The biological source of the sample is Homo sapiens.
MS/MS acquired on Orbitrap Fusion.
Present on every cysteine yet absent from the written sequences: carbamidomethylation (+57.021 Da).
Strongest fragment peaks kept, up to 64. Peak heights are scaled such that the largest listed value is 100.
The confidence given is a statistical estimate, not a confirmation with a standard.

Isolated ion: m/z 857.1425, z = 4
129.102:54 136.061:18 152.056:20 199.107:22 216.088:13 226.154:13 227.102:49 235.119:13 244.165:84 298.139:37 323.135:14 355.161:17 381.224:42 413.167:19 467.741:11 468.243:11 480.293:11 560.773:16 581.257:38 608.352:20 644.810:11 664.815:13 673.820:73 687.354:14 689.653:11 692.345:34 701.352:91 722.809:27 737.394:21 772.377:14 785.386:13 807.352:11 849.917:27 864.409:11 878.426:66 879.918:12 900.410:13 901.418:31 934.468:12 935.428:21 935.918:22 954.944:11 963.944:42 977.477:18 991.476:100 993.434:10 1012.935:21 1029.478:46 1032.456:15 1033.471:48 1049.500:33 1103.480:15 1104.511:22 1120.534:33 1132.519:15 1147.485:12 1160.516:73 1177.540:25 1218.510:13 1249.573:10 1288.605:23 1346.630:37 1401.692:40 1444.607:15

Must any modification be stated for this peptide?
Yes, this peptide carries phosphorylation on S22.

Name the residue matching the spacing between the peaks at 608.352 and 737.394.
Gap: 129.042 | Match: glutamate (E) | Residue mass: 129.043

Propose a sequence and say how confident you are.
VCLRNEEQMKLPAEGPEPEADS(ph)QEQVHPK
Confidence: 0.99

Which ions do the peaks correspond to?
y1-H2O (129.102), internal-PE-CO (199.107), y2-H2O (226.154), internal-PE (227.102), internal-HP (235.119), y2 (244.165), internal-PAE (298.139), internal-PAEG (355.161), y3 (381.224), internal-EGPE (413.167), y8-H3PO4++ (467.741), y8-H3PO4++ M+1 (468.243), y4 (480.293), y10-H3PO4++ (560.773), internal-PAEGPE (581.257), y5 (608.352), b10++ (644.810), y12-H3PO4++ (673.820), b11-H2O++ (692.345), b11++ (701.352), y12++ (722.809), y6 (737.394), b6 (772.377), b14++ (849.917), b15++ (878.426), b7 (901.418), y8-H3PO4 (934.468), y18-H3PO4++ (963.944), b17++ (991.476), y18++ (1012.935), b8 (1029.478), y8 (1032.456), y9-H3PO4 (1049.500), y10-H3PO4 (1120.534), a9 (1132.519), y9 (1147.485), b9 (1160.516), y10 (1218.510), y11-H3PO4 (1249.573), b10 (1288.605), y12-H3PO4 (1346.630), b11 (1401.692), y12 (1444.607)

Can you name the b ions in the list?
b6, b7, b8, b9, b10, b11, b14, b15 and b17.